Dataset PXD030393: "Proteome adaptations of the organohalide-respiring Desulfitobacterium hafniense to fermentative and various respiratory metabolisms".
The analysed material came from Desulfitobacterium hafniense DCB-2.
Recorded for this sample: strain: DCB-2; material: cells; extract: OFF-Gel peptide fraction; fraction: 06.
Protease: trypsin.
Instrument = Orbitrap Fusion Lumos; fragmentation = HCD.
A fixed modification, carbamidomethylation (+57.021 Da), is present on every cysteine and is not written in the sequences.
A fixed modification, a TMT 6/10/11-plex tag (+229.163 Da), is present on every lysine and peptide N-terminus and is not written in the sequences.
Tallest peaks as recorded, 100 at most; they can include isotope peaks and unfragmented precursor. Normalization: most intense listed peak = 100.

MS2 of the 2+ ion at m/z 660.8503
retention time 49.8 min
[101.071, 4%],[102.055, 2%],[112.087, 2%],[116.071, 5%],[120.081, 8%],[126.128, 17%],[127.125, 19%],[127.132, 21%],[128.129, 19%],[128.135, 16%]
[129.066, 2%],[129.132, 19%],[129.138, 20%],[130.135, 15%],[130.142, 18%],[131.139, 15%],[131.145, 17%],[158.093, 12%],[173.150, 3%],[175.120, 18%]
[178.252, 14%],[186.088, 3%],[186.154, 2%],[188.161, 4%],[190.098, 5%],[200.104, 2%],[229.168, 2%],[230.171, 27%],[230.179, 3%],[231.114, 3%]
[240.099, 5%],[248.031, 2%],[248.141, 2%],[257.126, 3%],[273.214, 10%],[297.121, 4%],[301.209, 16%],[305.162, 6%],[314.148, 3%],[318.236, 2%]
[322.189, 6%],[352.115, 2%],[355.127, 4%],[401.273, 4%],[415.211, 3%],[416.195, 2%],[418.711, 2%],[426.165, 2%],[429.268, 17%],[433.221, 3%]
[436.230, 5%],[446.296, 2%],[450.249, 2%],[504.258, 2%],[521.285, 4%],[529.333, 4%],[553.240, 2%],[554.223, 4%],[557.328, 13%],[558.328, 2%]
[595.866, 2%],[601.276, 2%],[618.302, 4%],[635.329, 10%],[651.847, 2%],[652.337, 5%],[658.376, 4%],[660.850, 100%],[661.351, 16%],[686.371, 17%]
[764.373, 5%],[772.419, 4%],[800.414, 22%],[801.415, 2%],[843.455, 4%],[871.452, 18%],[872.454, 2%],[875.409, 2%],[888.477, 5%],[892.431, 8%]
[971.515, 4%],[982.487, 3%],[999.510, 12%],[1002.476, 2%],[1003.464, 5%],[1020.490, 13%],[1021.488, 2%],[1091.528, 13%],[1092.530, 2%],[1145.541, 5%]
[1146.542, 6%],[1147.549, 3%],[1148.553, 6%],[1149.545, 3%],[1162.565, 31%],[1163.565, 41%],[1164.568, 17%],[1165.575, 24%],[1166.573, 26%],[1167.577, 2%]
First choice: AQQENAQFR
ID confidence: almost certain, 99%
Modifications: only the fixed ones; Formula: C53[13C]4H90N17[15N]O18; Calculated monoisotopic mass: 1319.6785 Da; Intensity explained: 70%; Backbone bonds with an ion: 8 of 8; Neutral mass: 1319.686 Da; Order not fixed by the main ion series: none
Fragment assignments: precursor 2+ 660.850; tag ion 230.171; b5 800.414; tag reporter 127.132; tag reporter 129.138; tag reporter 127.125; tag reporter 129.132; tag reporter 128.129; b6 871.452; y1 175.120; tag reporter 130.142; tag reporter 131.145; tag reporter 126.128; b2 429.268; b4 686.371; b1 301.209; precursor 2+ isotope 661.351; tag reporter 128.135; tag reporter 131.139; tag reporter 130.135; b3 557.328; y8 1020.490; b7 999.510; y1-NH3 158.093; a1 273.214; y5 635.329; Imm-F 120.081; y7 892.431; y2 322.189; y2-NH3 305.162; y6 764.373; y8-NH3 1003.464; precursor-NH3 2+ 652.337; a7 971.515; a2 401.273; a3 529.333; y4 521.285; a5 772.419; a6 843.455; y5-NH3 618.302; Imm-Q 101.071; a4 658.376; b7-NH3 982.487; internal QQ 257.126; y3-NH3 433.221; internal NA 186.088; internal NAQ 314.148; b5 isotope 801.415; y8-H2O 1002.476; y8 isotope 1021.488; y7-NH3 875.409; Imm-R-NH3 112.087; internal AQ 200.104; y4-NH3 504.258; y3 450.249; b6 isotope 872.454; b3 isotope 558.328; precursor-H2O 2+ 651.847; Imm-E 102.055